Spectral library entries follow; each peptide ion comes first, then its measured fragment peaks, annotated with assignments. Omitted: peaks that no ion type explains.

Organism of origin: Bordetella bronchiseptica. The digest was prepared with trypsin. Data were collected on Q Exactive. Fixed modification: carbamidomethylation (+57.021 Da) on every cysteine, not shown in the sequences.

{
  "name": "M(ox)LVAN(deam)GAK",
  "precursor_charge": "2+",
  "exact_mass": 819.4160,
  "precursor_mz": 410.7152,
  "peaks": [[104.053,19,"imm(M)"],[129.102,100,"y1-H2O"],[130.087,48,"y1-NH3"],[147.113,66,"y1"],[197.128,15,"b2-CH4SO"],[218.150,15,"y2"],[233.132,64,"a2"],[244.092,10,"AN(deam)G internal"],[261.126,14,"b2"],[275.172,36,"y3"],[296.196,14,"b3-CH4SO"],[360.194,7,"b3"],[390.198,40,"y4"],[461.236,57,"y5"],[560.301,33,"y6"],[673.395,11,"y7"]]
}
Probability correct: 99%

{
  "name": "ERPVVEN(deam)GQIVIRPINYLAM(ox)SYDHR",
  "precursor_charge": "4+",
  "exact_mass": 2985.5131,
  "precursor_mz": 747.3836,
  "peaks": [[101.071,13,"imm(Q)"],[102.055,8,"a1"],[110.072,20,"imm(H)"],[136.076,96,"imm(Y)"],[157.133,7,"LA-CO internal"],[169.133,8,"PV-CO internal"],[175.119,29,"y1"],[185.128,7,"LA internal"],[197.128,8,"PV internal"],[269.124,16,"b2-NH3"],[286.151,16,"b2"],[301.114,6,"N(deam)GQ internal"],[312.178,100,"y2"],[412.672,5,"y6++"],[427.204,6,"y3"],[448.188,7,"y7++"],[482.272,12,"b4"],[581.339,16,"b5"],[590.265,9,"y4"],[677.299,29,"y5"],[710.383,19,"b6"],[760.335,18,"y6-CH4SO"],[824.334,15,"y6"],[831.372,32,"y7-CH4SO"],[882.430,10,"b8"],[895.369,29,"y7"],[899.493,5,"b16-H2O++"],[908.507,48,"b16++"],[932.479,7,"y15++"],[990.038,35,"b17++"],[1010.489,17,"b9"],[1046.586,8,"b18++"],[1082.099,7,"b19++"]]
}
Probability correct: 98%